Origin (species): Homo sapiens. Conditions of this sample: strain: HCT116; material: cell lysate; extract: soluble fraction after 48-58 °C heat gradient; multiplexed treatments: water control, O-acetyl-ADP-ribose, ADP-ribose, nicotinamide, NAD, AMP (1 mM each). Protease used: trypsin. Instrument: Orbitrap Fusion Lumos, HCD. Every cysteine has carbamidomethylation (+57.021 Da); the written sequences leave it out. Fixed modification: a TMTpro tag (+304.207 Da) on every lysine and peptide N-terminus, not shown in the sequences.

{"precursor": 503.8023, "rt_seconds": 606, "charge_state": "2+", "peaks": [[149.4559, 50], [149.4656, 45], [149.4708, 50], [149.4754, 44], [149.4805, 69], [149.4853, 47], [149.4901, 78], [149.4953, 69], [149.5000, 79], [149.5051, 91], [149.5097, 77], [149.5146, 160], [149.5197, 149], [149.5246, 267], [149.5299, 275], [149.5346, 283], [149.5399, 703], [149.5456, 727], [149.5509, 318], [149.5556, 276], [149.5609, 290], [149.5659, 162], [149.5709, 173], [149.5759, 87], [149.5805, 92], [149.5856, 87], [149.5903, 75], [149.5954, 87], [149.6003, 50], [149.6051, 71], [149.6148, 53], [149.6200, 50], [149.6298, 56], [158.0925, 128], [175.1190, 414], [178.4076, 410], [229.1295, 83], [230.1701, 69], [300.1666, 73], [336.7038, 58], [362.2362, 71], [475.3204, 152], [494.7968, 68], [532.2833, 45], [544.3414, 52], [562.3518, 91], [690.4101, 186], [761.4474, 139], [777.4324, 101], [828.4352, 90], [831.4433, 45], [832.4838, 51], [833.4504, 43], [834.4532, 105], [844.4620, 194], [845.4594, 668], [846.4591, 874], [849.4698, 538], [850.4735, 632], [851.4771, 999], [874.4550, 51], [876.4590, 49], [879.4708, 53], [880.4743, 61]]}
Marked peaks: {"y1": 175.1190, "b4": 690.4101, "b2": 475.3204, "b5": 761.4474, "y1-NH3": 158.0925, "b3": 562.3518, "y2-NH3": 229.1295, "y3-NH3": 300.1666, "b1": 362.2362, "precursor-H2O(2+)": 494.7968, "b3-H2O": 544.3414, "b6": 832.4838, "y5": 532.2833}
Best candidate: GISQAAR
Confidence: 0.90
Modifications: only the fixed ones | Calculated mass: 1005.5892 Da | Intensity explained: 13% | Measured neutral mass: 1005.590 Da | Residues whose order the peaks leave open: none